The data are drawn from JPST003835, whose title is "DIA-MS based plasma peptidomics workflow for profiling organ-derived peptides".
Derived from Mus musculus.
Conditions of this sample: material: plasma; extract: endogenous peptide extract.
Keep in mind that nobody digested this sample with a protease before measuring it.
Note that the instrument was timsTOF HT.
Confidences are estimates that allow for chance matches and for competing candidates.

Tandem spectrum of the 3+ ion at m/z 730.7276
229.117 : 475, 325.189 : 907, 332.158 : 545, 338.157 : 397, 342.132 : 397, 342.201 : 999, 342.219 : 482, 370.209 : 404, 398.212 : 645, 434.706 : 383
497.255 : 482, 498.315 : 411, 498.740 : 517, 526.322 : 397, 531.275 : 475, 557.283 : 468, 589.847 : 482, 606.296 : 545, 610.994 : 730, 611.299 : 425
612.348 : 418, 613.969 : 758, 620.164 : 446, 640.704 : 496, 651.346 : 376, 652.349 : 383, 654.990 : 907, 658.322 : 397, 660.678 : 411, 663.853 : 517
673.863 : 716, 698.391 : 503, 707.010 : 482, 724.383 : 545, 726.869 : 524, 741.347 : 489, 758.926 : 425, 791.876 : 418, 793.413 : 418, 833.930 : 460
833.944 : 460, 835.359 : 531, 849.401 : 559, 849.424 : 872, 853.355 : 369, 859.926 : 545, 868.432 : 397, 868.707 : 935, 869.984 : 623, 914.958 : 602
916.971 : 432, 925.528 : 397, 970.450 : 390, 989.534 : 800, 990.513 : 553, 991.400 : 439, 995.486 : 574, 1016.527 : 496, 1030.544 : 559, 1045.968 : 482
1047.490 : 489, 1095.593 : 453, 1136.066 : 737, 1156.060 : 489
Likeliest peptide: LVELAPDKLPFVQENGRHQ
Assignment confidence: 0.90
Mods: none | Theoretical neutral mass: 2189.1593 Da | Error: +0.8 ppm | Matched intensity: 14% | Bonds covered: 8 of 18 | Protein: Inter-alpha-trypsin inhibitor heavy chain H2 (Itih2, Q61703) | Location: 35-53 | Taxon: Mus musculus | Residues the ladder does not order: L1-E3, P6-L9, P10-F11, Q13-E14, G16-Q19
Identified fragments:
497.255 y4
611.299 y5
434.706 y7²⁺
606.296 y10²⁺
868.432 y15²⁺
342.201 b3
526.322 b5
612.348 b11²⁺
859.926 y15-NH3²⁺